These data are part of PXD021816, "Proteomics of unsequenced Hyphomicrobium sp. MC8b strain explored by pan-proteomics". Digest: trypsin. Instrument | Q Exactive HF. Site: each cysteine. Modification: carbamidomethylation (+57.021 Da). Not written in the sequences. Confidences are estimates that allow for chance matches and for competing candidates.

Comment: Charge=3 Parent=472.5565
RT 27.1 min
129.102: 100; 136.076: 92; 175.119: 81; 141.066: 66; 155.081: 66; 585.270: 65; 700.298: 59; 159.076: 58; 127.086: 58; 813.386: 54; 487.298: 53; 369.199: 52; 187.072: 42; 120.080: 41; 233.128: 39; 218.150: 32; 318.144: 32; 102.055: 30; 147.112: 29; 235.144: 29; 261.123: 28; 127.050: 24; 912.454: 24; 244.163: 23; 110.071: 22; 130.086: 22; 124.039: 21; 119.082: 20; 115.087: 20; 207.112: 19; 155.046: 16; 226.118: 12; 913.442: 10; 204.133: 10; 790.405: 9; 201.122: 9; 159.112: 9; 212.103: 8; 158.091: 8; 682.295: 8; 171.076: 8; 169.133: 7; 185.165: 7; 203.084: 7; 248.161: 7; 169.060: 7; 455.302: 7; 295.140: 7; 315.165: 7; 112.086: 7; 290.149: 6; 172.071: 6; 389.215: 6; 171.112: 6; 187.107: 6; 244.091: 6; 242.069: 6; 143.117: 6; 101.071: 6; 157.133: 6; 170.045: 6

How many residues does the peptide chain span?
Length: 13 residues.

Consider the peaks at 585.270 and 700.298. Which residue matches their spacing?
That is a gap of 115.028, so it matches aspartate (D) (residue mass 115.027).

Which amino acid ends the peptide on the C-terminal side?
R = arginine.

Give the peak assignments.
y_1: 175.119
y_3: 369.199
y_5: 585.270
y_6: 700.298
y_7: 813.386
y_8: 912.454
b_2: 187.072
b_3: 244.091
y_1-NH3: 158.091
y_6-H2O: 682.295
b_2-H2O: 169.060
a_2: 159.076
internal-GPY: 318.144
immonium E: 102.055
immonium H: 110.071
immonium R-NH3: 112.086
immonium Y: 136.076

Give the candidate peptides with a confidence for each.
GEGPYVIDSEGHR (prob. 99%)

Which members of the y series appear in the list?
y1, y3, y5, y6, y7 and y8.

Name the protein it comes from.
Putrescine aminotransferase (SAMN04488557_1909, A0A1I7NF51, Hyphomicrobium facile), residues 40 to 52.

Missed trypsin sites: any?
Count: 0.